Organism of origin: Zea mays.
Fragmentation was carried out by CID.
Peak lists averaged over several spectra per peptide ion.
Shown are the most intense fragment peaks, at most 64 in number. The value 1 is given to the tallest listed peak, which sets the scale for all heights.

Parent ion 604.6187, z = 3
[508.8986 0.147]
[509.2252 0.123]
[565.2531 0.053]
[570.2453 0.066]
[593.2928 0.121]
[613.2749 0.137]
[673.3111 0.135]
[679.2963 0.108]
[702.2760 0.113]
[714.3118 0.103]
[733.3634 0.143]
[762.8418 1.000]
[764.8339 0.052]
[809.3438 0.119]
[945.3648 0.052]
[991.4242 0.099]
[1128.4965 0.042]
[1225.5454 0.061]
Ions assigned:
733.3634  y6
991.4242  y8
1128.4965  y9
1225.5454  y10
613.2749  y10++
714.3118  y12++
508.8986  y13+++
509.2252  y13+++ M+1
Peptide call: SSIPAMPHEEC(cam)VEGIR
Match probability: 0.90
Could also be: none
Calculated monoisotopic mass: 1810.8342 Da | Explained intensity: 32% | Cleavages seen: 6 of 15 | Order not fixed by the main ion series: S1-I3, A5-M6, C11-R16